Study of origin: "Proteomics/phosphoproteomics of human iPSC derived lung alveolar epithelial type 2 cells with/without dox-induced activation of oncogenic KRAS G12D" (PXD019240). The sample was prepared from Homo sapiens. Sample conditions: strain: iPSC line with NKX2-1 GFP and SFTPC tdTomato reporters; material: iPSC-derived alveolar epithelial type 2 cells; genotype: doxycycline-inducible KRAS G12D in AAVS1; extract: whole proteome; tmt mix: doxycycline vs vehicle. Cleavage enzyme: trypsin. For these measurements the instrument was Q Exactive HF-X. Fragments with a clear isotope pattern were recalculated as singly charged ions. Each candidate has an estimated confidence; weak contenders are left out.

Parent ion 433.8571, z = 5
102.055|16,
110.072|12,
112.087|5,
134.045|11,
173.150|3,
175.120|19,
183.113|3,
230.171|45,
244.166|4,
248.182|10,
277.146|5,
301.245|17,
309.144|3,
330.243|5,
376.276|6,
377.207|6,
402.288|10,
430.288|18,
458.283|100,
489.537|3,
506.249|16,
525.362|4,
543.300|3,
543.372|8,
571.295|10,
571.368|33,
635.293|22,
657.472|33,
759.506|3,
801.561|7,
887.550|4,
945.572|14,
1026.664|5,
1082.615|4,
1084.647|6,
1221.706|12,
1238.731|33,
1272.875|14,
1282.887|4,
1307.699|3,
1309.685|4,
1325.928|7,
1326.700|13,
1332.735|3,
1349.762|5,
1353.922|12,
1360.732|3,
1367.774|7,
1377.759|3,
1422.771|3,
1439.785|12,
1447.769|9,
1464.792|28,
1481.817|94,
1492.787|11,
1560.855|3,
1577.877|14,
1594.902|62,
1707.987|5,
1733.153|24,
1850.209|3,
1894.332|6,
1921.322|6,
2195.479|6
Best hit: [+229.1629]-VEILNEHRGEK[+229.1629]LNR, 99%
Chemical formula: C88[13C]8H163N27[15N]2O27; Theoretical neutral mass: 2164.2482 Da; Cleavages seen: 8 of 13; Protein match: Structural maintenance of chromosomes protein 4 (SMC4, Q9NTJ3); Measured neutral mass: 2164.249 Da; Residues whose order the peaks leave open: V1-E2, H7-R8, G9-E10, K11-N13
Marked peaks: b_2 = 458.283 | y_10 = 1481.817 | y_11 = 1594.902 | tag ion = 230.171 | b_3 = 571.368 | y_8 = 1238.731 | y_10-NH3 = 1464.792 | y_1 = 175.120 | a_2 = 430.288 | a_1 = 301.245 | Imm-E = 102.055 | y_6 = 945.572 | y_11-NH3 = 1577.877 | Imm-H = 110.072 | y_8-NH3 = 1221.706 | a_3 = 543.372 | y_9 = 1367.774 | y_7-NH3 = 1084.647 | y_9-H2O = 1349.762 | y_12 = 1707.987 | Imm-R-NH3 = 112.087 | y_4 = 759.506